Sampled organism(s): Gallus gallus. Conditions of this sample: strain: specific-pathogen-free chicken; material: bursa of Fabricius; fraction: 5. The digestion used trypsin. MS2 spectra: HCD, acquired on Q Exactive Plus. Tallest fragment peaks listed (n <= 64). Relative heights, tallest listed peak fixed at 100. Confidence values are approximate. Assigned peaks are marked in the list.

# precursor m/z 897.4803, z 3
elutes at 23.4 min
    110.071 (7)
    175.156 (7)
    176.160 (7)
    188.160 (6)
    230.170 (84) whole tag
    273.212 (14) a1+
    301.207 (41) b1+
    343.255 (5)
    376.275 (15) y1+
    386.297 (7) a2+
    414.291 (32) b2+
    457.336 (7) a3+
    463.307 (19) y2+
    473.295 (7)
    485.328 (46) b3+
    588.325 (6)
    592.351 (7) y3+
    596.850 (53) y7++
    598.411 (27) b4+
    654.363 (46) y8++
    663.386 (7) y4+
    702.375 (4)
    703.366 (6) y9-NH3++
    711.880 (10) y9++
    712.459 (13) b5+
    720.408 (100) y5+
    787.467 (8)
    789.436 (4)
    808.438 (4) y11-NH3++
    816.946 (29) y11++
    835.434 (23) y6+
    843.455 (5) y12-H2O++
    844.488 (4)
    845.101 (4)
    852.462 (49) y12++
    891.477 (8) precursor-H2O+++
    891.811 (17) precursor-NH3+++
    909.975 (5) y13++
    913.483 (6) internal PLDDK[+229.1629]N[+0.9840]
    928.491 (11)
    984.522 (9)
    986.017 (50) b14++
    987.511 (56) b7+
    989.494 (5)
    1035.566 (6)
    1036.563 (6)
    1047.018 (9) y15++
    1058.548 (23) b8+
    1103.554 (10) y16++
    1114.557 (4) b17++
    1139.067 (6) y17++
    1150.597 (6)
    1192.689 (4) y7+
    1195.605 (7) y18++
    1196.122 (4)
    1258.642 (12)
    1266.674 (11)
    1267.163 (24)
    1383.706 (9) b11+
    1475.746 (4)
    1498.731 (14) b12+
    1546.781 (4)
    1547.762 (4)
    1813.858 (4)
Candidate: [+229.1629]-ALALNC[+57.0215]DAPLDDK[+229.1629]N[+0.9840]GAESK[+229.1629] [high]
Molecular formula: C106[13C]12H195N26[15N]3O39S
Monoisotopic mass: 2689.4201 Da
Precursor mass error: -0.4 ppm
Backbone bonds with an ion: 17 of 18
Protein match: E3 ubiquitin-protein ligase UHRF (UHRF2, A0A8V0YPN2)
Observed mass: 2689.419 Da